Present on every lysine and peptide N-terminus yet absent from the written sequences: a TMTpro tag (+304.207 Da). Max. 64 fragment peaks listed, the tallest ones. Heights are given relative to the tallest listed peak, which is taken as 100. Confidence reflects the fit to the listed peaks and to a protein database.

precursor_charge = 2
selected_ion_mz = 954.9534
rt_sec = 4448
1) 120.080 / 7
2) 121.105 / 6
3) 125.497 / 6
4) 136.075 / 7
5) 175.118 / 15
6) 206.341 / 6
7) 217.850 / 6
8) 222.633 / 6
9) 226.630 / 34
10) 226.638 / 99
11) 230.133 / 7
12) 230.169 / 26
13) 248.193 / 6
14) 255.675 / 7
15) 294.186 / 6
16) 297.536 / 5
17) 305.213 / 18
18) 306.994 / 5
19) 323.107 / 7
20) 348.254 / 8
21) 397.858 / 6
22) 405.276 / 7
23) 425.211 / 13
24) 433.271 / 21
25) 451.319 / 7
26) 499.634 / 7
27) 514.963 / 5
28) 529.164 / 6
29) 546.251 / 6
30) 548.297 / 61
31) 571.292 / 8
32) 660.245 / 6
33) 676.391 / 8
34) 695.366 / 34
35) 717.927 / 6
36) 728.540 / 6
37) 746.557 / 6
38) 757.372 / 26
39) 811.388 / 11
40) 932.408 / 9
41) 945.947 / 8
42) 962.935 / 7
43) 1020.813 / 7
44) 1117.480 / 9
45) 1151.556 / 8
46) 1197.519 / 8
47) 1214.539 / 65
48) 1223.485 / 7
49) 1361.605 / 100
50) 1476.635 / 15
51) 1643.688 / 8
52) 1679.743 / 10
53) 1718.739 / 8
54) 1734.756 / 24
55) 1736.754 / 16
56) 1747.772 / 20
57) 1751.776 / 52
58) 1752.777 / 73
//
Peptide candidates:
  QDFPGQSSGFEYSR - 99%
Molecular formula: C78[13C]7H122N20[15N]2O28
Monoisotopic mass: 1907.8974 Da
Intensity explained: 41%
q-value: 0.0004
Neutral mass: 1907.892 Da
Stretches of unproven order: G5-Q6, G9-E11, Y12-S13
Peaks accounted for: [(1361.61, "y12"), (1214.54, "y11"), (548.30, "b2"), (695.37, "b3"), (433.27, "b1"), (305.21, "whole tag"), (1476.64, "y13"), (175.12, "y1"), (425.21, "y3"), (932.41, "y8"), (1117.48, "y10"), (1197.52, "y11-NH3"), (945.95, "prec-H2O²⁺"), (1151.56, "b8"), (136.08, "immonium Y"), (405.28, "a1"), (120.08, "immonium F")]

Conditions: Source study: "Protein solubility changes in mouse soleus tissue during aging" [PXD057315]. Sample source (organism): Mus musculus. Sample conditions: run type: fraction series; material: soleus muscle; fraction: 54. Digestion enzyme: trypsin. Spectra were recorded on Orbitrap Exploris 480 using HCD fragmentation.